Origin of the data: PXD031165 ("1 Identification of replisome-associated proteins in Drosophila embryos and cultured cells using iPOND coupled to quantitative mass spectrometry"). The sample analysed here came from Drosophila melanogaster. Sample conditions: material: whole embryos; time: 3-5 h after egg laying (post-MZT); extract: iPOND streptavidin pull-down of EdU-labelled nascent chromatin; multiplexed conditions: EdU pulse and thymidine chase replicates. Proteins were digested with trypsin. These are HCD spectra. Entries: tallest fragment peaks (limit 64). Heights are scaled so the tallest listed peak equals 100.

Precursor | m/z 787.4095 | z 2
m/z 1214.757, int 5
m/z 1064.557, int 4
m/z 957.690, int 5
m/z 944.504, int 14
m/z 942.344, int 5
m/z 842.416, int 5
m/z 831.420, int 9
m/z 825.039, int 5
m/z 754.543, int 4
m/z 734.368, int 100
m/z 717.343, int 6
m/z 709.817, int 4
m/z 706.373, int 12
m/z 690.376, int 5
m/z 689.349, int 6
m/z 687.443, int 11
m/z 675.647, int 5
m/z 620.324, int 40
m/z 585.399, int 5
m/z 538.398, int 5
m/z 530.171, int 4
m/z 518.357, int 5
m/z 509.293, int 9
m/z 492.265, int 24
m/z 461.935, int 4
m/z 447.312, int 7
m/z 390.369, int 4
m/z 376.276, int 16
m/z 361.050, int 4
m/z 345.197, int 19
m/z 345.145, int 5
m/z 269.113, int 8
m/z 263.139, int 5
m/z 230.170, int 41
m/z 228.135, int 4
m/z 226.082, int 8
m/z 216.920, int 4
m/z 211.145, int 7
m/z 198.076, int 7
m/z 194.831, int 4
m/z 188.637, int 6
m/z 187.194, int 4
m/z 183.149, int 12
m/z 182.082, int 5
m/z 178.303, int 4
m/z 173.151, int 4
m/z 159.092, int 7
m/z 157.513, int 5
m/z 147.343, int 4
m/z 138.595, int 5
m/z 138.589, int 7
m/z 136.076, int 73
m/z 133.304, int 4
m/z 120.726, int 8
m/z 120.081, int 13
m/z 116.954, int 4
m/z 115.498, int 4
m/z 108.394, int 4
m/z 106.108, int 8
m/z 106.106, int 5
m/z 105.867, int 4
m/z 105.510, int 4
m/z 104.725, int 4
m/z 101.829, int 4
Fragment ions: 182.08: y1 | 345.15: y2 | 345.20: b1 | 492.27: b2 | 620.32: b3 | 734.37: b4 | 831.42: b5 | 944.50: b6 | 717.34: b4-NH3 | 706.37: a4 | 183.15: int(PL-CO) | 211.15: int(PL) | 120.08: imm(F) | 136.08: imm(Y) | 230.17: cleaved tag
Possible sequences:
  (tmt)-DFQNPLITAYY, high, 99%
PTMs: a TMT 6/10/11-plex tag on the N-terminus | Elemental formula: C72[13C]4H109N14[15N]O21 | Precursor mass error: +1.1 ppm | Backbone bonds with an ion: 8 of 10 | Neutral mass: 1572.804 Da | Termini: one end was not made by the enzyme